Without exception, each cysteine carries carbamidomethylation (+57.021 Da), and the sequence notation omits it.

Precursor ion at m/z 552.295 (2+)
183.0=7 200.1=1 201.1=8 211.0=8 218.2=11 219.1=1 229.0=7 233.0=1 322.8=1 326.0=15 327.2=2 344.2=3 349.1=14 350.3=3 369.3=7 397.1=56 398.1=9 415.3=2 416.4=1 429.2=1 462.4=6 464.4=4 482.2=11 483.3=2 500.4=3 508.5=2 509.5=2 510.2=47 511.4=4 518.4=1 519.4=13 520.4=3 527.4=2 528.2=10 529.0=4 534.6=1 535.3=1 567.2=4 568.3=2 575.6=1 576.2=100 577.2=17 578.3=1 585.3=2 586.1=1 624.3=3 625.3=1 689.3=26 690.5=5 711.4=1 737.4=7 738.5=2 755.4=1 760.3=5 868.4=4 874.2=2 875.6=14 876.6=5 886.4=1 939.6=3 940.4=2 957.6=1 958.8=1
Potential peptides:
- EVDALGGLMAK (99%)
Formula: C47H82N12O16S
Intensity explained: 84%
Bonds covered: 8 of 10
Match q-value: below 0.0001
From protein: tRNA uridine 5-carboxymethylaminomethyl modification enzyme MnmG (mnmG, Q8XAY0)
Taxon: Escherichia coli
Observed mass: 1102.575 Da
Residues whose order the peaks leave open: E1-V2, A10-K11
Fragment matches: 218.2 -> y2; 349.1 -> y3; 462.4 -> y4; 519.4 -> y5; 576.2 -> y6; 689.3 -> y7; 760.3 -> y8; 875.6 -> y9; 229.0 -> b2; 344.2 -> b3; 415.3 -> b4; 528.2 -> b5; 585.3 -> b6; 211.0 -> b2-H2O; 326.0 -> b3-H2O; 397.1 -> b4-H2O; 510.2 -> b5-H2O; 567.2 -> b6-H2O; 624.3 -> b7-H2O; 737.4 -> b8-H2O; 868.4 -> b9-H2O; 939.6 -> b10-H2O; 350.3 -> y3 isotope; 398.1 -> b4-H2O isotope; 511.4 -> b5-H2O isotope; 520.4 -> y5 isotope; 577.2 -> y6 isotope; 625.3 -> b7-H2O isotope; 690.5 -> y7 isotope; 738.5 -> b8-H2O isotope; 876.6 -> y9 isotope; 940.4 -> b10-H2O isotope

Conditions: Origin (species): Escherichia coli. Recorded for this sample: material: cells. The proteins had been digested by trypsin. Fragmentation by CID; spectra measured on LTQ Orbitrap Elite. MS2 resolution: low (0.5 m/z tolerance).